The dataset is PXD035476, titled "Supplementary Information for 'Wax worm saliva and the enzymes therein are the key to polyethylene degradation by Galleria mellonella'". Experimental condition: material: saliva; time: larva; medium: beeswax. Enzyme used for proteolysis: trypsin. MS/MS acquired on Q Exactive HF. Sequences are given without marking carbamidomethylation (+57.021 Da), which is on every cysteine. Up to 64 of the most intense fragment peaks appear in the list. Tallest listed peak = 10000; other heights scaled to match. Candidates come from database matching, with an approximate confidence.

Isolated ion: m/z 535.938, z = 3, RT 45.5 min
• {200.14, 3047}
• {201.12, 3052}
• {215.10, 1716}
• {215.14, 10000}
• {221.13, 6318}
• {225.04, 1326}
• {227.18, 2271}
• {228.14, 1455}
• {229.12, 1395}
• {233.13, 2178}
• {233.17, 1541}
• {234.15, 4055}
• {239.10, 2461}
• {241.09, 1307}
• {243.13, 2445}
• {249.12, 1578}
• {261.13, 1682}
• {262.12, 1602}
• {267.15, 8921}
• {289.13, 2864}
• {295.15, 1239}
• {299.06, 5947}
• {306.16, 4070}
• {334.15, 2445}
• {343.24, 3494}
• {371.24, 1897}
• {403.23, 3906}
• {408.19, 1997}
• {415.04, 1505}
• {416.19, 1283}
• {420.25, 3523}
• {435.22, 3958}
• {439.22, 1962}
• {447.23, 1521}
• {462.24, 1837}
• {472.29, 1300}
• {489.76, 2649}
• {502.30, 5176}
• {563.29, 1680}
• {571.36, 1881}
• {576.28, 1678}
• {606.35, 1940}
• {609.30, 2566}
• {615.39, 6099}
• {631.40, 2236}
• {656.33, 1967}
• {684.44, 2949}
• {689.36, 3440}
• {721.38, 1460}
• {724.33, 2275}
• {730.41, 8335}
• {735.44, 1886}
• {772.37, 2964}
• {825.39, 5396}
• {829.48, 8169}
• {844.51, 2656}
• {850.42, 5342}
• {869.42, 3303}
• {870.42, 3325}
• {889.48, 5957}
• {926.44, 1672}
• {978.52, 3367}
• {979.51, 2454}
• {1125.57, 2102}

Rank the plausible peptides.
FFWFKEDSVSVSK - near certain, 99%

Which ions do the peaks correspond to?
y2 234.15; a2 267.15; b2 295.15; y4 420.25; y9++ 489.76; y10++ 563.29; y6 606.35; y11++ 656.33; y7 721.38; y8 850.42; y9 978.52; y10 1125.57

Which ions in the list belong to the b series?
b2.

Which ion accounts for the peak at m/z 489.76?
The ion observed at m/z 489.76 is y9++. It represents the last 9 residues (KEDSVSVSK), charge 2+.

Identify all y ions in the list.
y2, y4, y6, y7, y8, y9, y10 and y11.

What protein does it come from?
Arylphorin-like (LOC113516215, A0ABM3N0F0), residues 574 to 586.